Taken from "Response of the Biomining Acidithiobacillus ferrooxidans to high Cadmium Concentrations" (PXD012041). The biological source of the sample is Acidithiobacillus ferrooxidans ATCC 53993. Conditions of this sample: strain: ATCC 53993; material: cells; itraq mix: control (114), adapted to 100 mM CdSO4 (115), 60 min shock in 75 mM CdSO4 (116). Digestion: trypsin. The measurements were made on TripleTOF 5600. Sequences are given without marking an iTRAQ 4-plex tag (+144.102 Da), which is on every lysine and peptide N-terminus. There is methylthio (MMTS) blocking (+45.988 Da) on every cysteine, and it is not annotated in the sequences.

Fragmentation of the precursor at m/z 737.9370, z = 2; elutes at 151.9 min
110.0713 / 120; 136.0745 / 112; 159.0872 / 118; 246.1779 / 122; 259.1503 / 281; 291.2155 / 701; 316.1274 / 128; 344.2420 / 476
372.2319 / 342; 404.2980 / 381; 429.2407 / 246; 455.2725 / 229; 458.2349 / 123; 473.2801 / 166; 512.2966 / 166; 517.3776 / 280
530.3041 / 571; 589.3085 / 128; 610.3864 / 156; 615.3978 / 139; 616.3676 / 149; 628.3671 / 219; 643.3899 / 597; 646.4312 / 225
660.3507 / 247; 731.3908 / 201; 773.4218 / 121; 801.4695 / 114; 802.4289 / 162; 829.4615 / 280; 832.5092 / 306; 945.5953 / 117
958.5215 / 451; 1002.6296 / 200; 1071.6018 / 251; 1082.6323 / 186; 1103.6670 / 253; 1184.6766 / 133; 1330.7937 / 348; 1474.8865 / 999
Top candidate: GGLTGLWELIK, high
Modified residues: only the fixed ones
Chemical formula: C64[13C]6H115N15[15N]2O17
Share of listed intensity explained: 74%
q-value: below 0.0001
From protein: DUF1641 domain-containing protein (DN052_09355, A0A2W1K283)
Protein's organism: Acidithiobacillus ferrooxidans
Identified fragments: precursor (1474.8865), y1 (291.2155), b6 (643.3899), b5 (530.3041), a3 (344.2420), b8 (958.5215), y2 (404.2980), b3 (372.2319), y5 (832.5092), b2 (259.1503), b7 (829.4615), y3 (517.3776), y8 (1103.6670), b9 (1071.6018), b4-H2O (455.2725), y4 (646.4312), y7 (1002.6296), b5-H2O (512.2966), b4 (473.2801), a6 (615.3978), b10 (1184.6766), internal WE (316.1274), y6 (945.5953), a7 (801.4695)